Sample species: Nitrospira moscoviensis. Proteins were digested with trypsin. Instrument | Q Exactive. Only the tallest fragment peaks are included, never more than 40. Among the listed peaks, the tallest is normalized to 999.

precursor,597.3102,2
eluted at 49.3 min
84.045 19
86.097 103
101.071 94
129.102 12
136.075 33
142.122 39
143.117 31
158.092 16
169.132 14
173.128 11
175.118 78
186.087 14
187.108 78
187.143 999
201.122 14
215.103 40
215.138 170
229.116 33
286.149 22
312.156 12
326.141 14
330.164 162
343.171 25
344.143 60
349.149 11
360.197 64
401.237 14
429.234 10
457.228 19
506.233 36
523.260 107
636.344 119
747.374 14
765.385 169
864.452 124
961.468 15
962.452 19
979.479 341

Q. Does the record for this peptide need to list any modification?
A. None to report.

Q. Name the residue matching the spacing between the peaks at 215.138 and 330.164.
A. The observed gap, 115.026, agrees with the residue mass of aspartate (D), 115.027.

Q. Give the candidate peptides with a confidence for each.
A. TIDVEIYGQR, firm

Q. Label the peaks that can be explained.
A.
mz,ion
187.143,a2
979.479,y8
215.138,b2
765.385,y6
330.164,b3
864.452,y7
636.344,y5
523.260,y4
86.097,L/I immonium
101.071,Q immonium
175.118,y1
187.108,internal DV-CO
360.197,y3
344.143,internal DVE
215.103,internal DV
506.233,y4-NH3
136.075,Y immonium
229.116,internal ID
343.171,y3-NH3
286.149,y2-NH3
457.228,internal IDVE
84.045,E-H2O immonium
962.452,y8-NH3
158.092,y1-NH3
961.468,y8-H2O
401.237,a4
201.122,internal ID-CO
747.374,y6-H2O
186.087,internal GQ
312.156,b3-H2O
349.149,internal YGQ
429.234,b4

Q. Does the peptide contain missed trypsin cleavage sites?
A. The peptide contains none.

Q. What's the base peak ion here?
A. The signal at m/z 187.143 is annotated a2: the first 2 residues (TI), charge 1+, minus CO.

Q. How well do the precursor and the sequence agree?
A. The error is -2.5 ppm, given a calculated m/z of 597.3117.